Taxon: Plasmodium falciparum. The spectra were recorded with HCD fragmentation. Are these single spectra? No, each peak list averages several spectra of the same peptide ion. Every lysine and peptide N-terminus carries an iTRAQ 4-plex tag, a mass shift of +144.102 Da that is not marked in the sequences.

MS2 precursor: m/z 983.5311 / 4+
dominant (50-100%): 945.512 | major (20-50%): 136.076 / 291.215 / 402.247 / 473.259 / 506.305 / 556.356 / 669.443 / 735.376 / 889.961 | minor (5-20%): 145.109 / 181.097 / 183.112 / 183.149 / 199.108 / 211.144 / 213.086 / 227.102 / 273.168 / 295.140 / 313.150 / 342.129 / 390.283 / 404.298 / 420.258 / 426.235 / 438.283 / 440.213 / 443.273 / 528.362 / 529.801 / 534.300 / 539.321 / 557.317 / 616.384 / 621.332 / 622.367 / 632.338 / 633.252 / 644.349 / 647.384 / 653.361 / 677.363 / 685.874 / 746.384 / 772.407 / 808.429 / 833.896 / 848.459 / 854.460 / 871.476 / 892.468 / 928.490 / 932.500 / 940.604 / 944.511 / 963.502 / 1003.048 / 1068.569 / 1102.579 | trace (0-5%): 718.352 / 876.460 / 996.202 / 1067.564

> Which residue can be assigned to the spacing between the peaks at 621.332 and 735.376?
Between the peaks lies a gap of 114.044, matching asparagine (N), for which the residue mass is 114.043.

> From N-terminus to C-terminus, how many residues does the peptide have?
31 residues.

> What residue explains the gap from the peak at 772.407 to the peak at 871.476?
Difference 99.069, in line with valine (V) (residue mass 99.068).

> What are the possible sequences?
QIGNSQVEDIDKYLIESINLPTNLPLNDSQK
Conf.: 99%

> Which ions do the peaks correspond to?
291.215 = y1, 506.305 = y3, 621.332 = y4, 735.376 = y5, 848.459 = y6, 945.512 = y7, 473.259 = y7(2+), 529.801 = y8(2+), 685.874 = y11(2+), 273.168 = b1, 443.273 = b3, 557.317 = b4, 644.349 = b5, 772.407 = b6, 871.476 = b7, 808.429 = b12(2+), 889.961 = b13(2+), 1003.048 = b15(2+), 1067.564 = b16(2+), 402.247 = y2-17, 718.352 = y5-17, 928.490 = y7-17, 677.363 = y11-17(2+), 1102.579 = b17-17(2+), 181.097 = internal-PT-18, 183.149 = internal-LP-28, 199.108 = internal-PT, 211.144 = internal-LP, 295.140 = internal-PTN-18, 313.150 = internal-PTN, 426.235 = internal-NLPT, 440.213 = internal-PLND, 136.076 = immonium Y, 145.109 = tag ion

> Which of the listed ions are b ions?
b1, b3, b4, b5, b6, b7, b12, b13, b15 and b16.

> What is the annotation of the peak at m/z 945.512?
m/z 945.512: y7, the last 7 residues (PLNDSQK), charge 1+.